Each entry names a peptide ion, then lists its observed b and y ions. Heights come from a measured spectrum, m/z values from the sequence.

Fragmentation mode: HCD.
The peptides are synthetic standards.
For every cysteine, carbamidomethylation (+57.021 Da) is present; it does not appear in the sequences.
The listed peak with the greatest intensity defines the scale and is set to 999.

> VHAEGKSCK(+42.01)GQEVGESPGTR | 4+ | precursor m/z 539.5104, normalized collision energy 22
[215.624]=200 [y4(2+)] [237.135]=40 [b2] [259.140]=150 [y5(2+)] [323.661]=30 [y6(2+)] [333.188]=40 [y3] [352.172]=60 [y7(2+)] [401.706]=40 [y8(2+)] [408.865]=50 [b11(3+)] [430.241]=470 [y4] [437.214]=20 [b4]
[451.879]=270 [b12(3+)] [484.902]=70 [b13(3+)] [503.909]=90 [b14(3+)] [517.273]=300 [y5] [520.253]=50 [b9(2+)] [546.923]=40 [b15(3+)] [548.764]=10 [b10(2+)] [575.934]=110 [b16(3+)] [612.793]=160 [b11(2+)] [646.315]=100 [y6]
[677.314]=999 [b12(2+)] [703.337]=639 [y7] [726.849]=410 [b13(2+)] [755.359]=210 [b14(2+)] [802.405]=30 [y8] [819.881]=240 [b15(2+)] [863.397]=80 [b16(2+)]

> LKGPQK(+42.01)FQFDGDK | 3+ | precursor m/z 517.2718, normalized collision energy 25
[147.113]=60 [y1] [242.186]=260 [b2] [262.140]=20 [y2] [262.663]=20 [b5(2+)] [291.132]=40 [y5(2+)] [299.208]=20 [b3] [319.161]=190 [y3] [347.716]=250 [b6(2+)] [355.161]=60 [y6(2+)] [421.250]=160 [b7(2+)]
[428.695]=120 [y7(2+)] [434.188]=220 [y4] [485.279]=240 [b8(2+)] [513.748]=220 [y8(2+)] [524.319]=110 [b5] [558.814]=30 [b9(2+)] [577.777]=40 [y9(2+)] [581.257]=829 [y5] [616.327]=50 [b10(2+)] [626.304]=100 [y10(2+)]
[654.815]=999 [y11(2+)] [694.425]=260 [b6] [702.351]=50 [b12(2+)] [709.315]=559 [y6] [718.862]=749 [y12(2+)] [841.493]=140 [b7] [856.384]=470 [y7] [969.552]=40 [b8] [1026.489]=90 [y8]

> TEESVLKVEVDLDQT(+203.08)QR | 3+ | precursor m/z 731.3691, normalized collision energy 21
[231.098]=999 [b2] [303.178]=160 [y2] [360.140]=140 [b3] [546.241]=180 [b5] [607.305]=180 [y3] [615.317]=130 [b11(2+)] [659.325]=120 [b6] [671.859]=310 [b12(2+)] [729.372]=140 [b13(2+)] [735.363]=140 [y4]
[793.401]=140 [b14(2+)] [823.933]=150 [y12(2+)] [850.390]=589 [y5] [886.488]=170 [b8] [916.984]=290 [y14(2+)] [981.505]=889 [y15(2+)] [1015.531]=200 [b9] [1078.501]=140 [y7] [1229.626]=380 [b11]

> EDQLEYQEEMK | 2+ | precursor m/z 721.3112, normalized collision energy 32
[147.113]=241 [y1] [245.077]=80 [b2] [278.153]=276 [y2] [373.135]=321 [b3] [407.196]=310 [y3] [486.219]=103 [b4] [536.238]=287 [y4] [664.297]=253 [y5] [827.360]=999 [y6] [956.403]=919 [y7]
[1069.487]=528 [y8] [1197.546]=57 [y9]

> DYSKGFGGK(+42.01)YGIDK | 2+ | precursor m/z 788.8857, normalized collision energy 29
[147.113]=130 [y1] [262.140]=280 [y2] [279.098]=200 [b2] [366.130]=80 [b3] [375.224]=40 [y3] [432.245]=220 [y4] [491.735]=20 [b9(2+)] [494.225]=40 [b4] [551.246]=100 [b5] [595.309]=180 [y5]
[606.325]=420 [y11(2+)] [649.841]=490 [y12(2+)] [698.314]=100 [b6] [731.372]=310 [y13(2+)] [755.336]=30 [b7] [765.414]=50 [y6] [822.436]=130 [y7] [879.457]=420 [y8] [982.463]=70 [b9] [1026.526]=240 [y9]
[1083.547]=999 [y10] [1145.526]=50 [b10] [1202.548]=50 [b11] [1211.642]=100 [y11] [1298.674]=110 [y12] [1315.632]=70 [b12] [1430.659]=80 [b13]

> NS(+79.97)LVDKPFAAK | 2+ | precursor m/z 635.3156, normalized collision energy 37
[147.113]=320 [y1] [218.150]=290 [y2] [267.158]=10 [y5(2+)] [282.049]=70 [b2] [289.187]=220 [y3] [388.719]=20 [y7(2+)] [395.133]=20 [b3] [436.255]=80 [y4] [438.253]=40 [y8(2+)] [494.795]=20 [y9(2+)]
[533.308]=999 [y5] [661.403]=390 [y6] [776.430]=649 [y7] [875.499]=579 [y8] [988.583]=40 [y9]

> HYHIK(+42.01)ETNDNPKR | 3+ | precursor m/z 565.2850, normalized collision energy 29
[175.119]=170 [y1] [257.658]=80 [y4(2+)] [301.130]=509 [b2] [361.193]=410 [b5(2+)] [372.193]=70 [y6(2+)] [400.267]=220 [y3] [422.717]=190 [y7(2+)] [425.714]=400 [b6(2+)] [438.188]=380 [b3] [514.310]=200 [y4]
[533.259]=250 [b8(2+)] [551.273]=180 [b4] [572.291]=90 [y9(2+)] [590.773]=180 [b9(2+)] [628.833]=290 [y10(2+)] [629.337]=280 [y5] [697.363]=999 [y11(2+)] [743.379]=270 [y6] [778.894]=420 [y12(2+)] [844.427]=250 [y7]
[850.421]=180 [b6] [973.470]=350 [y8] [1143.575]=190 [y9]

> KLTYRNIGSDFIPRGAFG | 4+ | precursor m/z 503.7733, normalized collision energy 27
[223.108]=40 [y2] [242.186]=20 [b2] [302.664]=110 [y6(2+)] [517.293]=20 [b9(2+)] [574.807]=519 [b10(2+)] [597.328]=230 [b16(3+)] [604.320]=999 [y6] [646.351]=140 [b17(3+)] [648.341]=789 [b11(2+)] [704.883]=40 [b12(2+)]
[717.404]=20 [y7] [831.460]=10 [b14(2+)] [895.489]=20 [b16(2+)] [1148.606]=20 [b10]

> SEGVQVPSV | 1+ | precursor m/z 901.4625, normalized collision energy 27
[217.082]=20 [b2] [274.103]=90 [b3] [302.171]=270 [y3] [373.172]=160 [b4] [401.239]=150 [y4] [501.230]=360 [b5] [529.298]=40 [y5] [600.299]=999 [b6] [697.352]=30 [b7] [784.384]=20 [b8]

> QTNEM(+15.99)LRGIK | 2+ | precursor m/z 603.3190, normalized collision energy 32
[147.113]=999 [y1] [230.114]=375 [b2] [260.197]=125 [y2] [317.218]=312 [y3] [367.223]=62 [y6(2+)] [431.744]=62 [y7(2+)] [473.199]=62 [b4] [473.319]=312 [y4] [488.766]=375 [y8(2+)] [530.266]=437 [b9(2+)]
[539.290]=375 [y9(2+)] [586.404]=375 [y5] [733.439]=250 [y6] [862.482]=250 [y7] [946.441]=62 [b8] [976.524]=812 [y8] [1059.525]=187 [b9] [1077.572]=187 [y9]

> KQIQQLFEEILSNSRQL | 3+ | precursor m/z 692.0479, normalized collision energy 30
[132.102]=170 [y1] [260.160]=80 [y2] [370.227]=60 [b6(2+)] [409.230]=50 [y7(2+)] [416.262]=60 [y3] [443.761]=30 [b7(2+)] [503.294]=140 [y4] [508.282]=120 [b8(2+)] [572.803]=410 [b9(2+)] [617.337]=370 [y5]
[626.362]=230 [b5] [629.346]=110 [b10(2+)] [685.888]=50 [b11(2+)] [704.369]=999 [y6] [739.446]=200 [b6] [817.453]=649 [y7] [886.515]=110 [b7] [907.992]=120 [b15(2+)] [930.537]=240 [y8] [972.021]=40 [b16(2+)]
[1015.557]=110 [b8] [1059.579]=50 [y9] [1144.600]=400 [b9] [1188.622]=50 [y10] [1257.684]=90 [b10]

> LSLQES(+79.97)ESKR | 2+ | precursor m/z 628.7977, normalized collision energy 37
[175.119]=999 [y1] [201.123]=539 [b2] [303.214]=90 [y2] [390.246]=280 [y3] [519.289]=170 [y4] [528.740]=80 [y8(2+)] [686.287]=70 [y5]

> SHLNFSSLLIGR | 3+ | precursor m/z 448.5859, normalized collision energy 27
[173.116]=20 [y3(2+)] [175.119]=70 [y1] [225.098]=80 [b2] [229.658]=80 [y4(2+)] [232.140]=270 [y2] [286.200]=20 [y5(2+)] [338.182]=70 [b3] [343.666]=40 [b6(2+)] [345.224]=909 [y3] [387.182]=10 [b7(2+)]
[452.225]=190 [b4] [458.309]=999 [y4] [571.393]=220 [y5] [599.294]=250 [b5] [658.425]=340 [y6] [686.326]=50 [b6] [745.457]=30 [y7] [773.358]=180 [b7] [886.442]=140 [b8] [999.526]=40 [b9]

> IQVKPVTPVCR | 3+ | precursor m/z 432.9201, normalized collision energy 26
[175.119]=20 [y1] [242.150]=280 [b2] [266.139]=549 [y4(2+)] [316.663]=90 [y5(2+)] [335.150]=80 [y2] [341.218]=60 [b3] [383.745]=90 [b7(2+)] [414.723]=150 [y7(2+)] [434.218]=110 [y3] [478.771]=100 [y8(2+)]
[528.305]=150 [y9(2+)] [531.271]=999 [y4] [561.821]=20 [b10(2+)] [592.334]=190 [y10(2+)] [632.318]=130 [y5] [665.434]=70 [b6] [766.482]=80 [b7] [828.440]=350 [y7]